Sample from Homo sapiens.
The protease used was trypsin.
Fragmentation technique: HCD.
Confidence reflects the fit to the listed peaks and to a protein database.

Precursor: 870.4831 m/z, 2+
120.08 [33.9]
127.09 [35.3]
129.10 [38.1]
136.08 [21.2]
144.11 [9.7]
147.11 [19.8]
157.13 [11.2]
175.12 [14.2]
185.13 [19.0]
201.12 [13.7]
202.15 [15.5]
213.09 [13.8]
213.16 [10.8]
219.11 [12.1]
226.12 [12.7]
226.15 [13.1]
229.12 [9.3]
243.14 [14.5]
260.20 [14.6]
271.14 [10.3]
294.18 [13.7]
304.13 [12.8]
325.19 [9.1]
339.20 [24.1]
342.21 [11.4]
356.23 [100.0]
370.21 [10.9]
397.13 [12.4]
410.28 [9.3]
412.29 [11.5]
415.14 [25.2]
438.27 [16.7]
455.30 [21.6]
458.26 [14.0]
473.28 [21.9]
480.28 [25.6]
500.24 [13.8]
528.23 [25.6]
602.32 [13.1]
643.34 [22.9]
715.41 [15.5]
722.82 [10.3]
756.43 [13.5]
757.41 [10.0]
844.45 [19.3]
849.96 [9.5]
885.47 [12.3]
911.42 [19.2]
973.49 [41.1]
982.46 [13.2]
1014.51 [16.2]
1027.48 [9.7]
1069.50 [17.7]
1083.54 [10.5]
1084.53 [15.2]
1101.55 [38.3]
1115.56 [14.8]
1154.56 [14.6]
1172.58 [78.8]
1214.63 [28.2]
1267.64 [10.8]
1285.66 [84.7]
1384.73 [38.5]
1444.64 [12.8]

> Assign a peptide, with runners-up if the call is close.
(+43.01)-IAKVLGTEELYGYLK
Est. probability: 0.90
Alternatives: IAK(+43.01)VLGTEELYGYLK [0.05]
The fragments leave the site open.

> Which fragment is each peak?
356.23 b(3), 1285.66 y(11), 1172.58 y(10), 1384.73 y(12), 129.10 a(1), 480.28 y(4), 339.20 b(3)-NH3, 643.34 y(5), 455.30 b(4), 136.08 Imm-Y, 147.11 y(1), 438.27 b(4)-NH3, 1014.51 y(8), 1115.56 y(9), 260.20 y(2), 1154.56 y(10)-H2O, 756.43 y(6), 885.47 y(7), 412.29 AKVL internal, 213.16 VL internal, 1267.64 y(11)-H2O

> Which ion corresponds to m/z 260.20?
That's y(2) at m/z 260.20, in other words the last 2 residues (LK), charge 1+.

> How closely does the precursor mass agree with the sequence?
Since the calculated m/z is 870.4825, the error works out to +0.6 ppm.

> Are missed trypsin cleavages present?
1, on the C-terminal side of K3.